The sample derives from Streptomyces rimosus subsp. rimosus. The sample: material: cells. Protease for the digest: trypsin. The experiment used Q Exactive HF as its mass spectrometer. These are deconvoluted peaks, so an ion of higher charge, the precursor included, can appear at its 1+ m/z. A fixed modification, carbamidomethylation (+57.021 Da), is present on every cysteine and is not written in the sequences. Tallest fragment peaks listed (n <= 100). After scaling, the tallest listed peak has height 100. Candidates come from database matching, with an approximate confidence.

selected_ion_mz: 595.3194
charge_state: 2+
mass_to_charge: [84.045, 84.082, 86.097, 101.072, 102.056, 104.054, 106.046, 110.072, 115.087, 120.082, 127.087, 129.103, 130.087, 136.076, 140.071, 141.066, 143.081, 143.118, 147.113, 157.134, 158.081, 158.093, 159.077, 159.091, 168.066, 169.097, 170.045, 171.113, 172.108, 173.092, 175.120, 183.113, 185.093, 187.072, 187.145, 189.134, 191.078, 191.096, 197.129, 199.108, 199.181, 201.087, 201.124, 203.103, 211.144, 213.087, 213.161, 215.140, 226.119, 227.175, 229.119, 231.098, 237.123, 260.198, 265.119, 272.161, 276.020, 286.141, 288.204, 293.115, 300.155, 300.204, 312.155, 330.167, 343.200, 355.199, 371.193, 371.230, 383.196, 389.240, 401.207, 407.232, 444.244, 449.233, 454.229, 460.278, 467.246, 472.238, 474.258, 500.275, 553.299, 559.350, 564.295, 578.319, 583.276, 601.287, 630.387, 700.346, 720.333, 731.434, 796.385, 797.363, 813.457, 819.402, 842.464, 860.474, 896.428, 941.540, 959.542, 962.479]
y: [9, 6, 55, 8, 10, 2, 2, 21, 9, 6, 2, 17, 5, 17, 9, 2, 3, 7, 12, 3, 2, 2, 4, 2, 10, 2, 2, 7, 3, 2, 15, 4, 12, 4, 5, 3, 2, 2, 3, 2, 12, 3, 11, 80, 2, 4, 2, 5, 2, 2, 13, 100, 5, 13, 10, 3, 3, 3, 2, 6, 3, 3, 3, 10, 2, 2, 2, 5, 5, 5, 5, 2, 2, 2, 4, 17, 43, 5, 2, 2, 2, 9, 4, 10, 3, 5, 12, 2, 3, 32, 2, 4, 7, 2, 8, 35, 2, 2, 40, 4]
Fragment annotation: 84.05 (imm. E-H2O) | 84.08 (imm. K-NH3) | 86.10 (imm. L/I) | 102.06 (imm. E) | 129.10 (y1-H2O) | 130.09 (y1-NH3) | 143.12 (internal-AV-CO) | 147.11 (y1) | 171.11 (internal-AV) | 173.09 (internal-TA) | 201.09 (internal-AE) | 201.12 (internal-EV-CO) | 203.10 (a2) | 213.09 (b2-H2O) | 229.12 (internal-EV) | 231.10 (b2) | 260.20 (y2) | 272.16 (internal-TAV) | 300.16 (internal-VAE) | 312.16 (b3-H2O) | 330.17 (b3) | 343.20 (internal-TAVA) | 371.19 (internal-AVAE) | 371.23 (y3-H2O) | 389.24 (y3) | 401.21 (internal-VETA) | 460.28 (y4) | 559.35 (y5) | 630.39 (y6) | 731.43 (y7) | 842.46 (y8-H2O) | 860.47 (y8) | 941.54 (y9-H2O) | 959.54 (y9)
ID: TEVETAVAELK - very strong, 99%
Modifications: none; Calculated mass: 1188.6238 Da; Share of listed intensity explained: 62%; From protein: Chaperone protein DnaK (dnaK1, A0ABY3Z805); Location: 534-544; Organism: Streptomyces rimosus